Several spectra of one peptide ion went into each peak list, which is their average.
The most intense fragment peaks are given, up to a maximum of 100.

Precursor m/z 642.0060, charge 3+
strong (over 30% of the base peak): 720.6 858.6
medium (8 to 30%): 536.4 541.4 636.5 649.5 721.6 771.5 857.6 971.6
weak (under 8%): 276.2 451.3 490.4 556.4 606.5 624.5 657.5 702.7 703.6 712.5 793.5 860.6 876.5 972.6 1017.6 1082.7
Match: LGEGKPENQNHAIIFTR - probable, 90%
Modified residues: none
Elemental formula: C84H134N26O26
Calculated mass: 1922.9963 Da
Explained intensity: 66%
Bonds covered: 5 of 16
Ions assigned: y2 = 276.2 | y4 = 536.4 | y9-H2O(2+) = 541.4 | precursor-H2O(3+) = 636.5 | y5 = 649.5 | y6 or y12(2+) = 720.6 | y7 = 857.6 | y8 = 971.6 | y8 13C = 972.6 | y9-NH3 = 1082.7

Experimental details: The sample was taken from Zea mays. Fragmentation mode: HCD. MS2 resolution: low (0.5 m/z tolerance).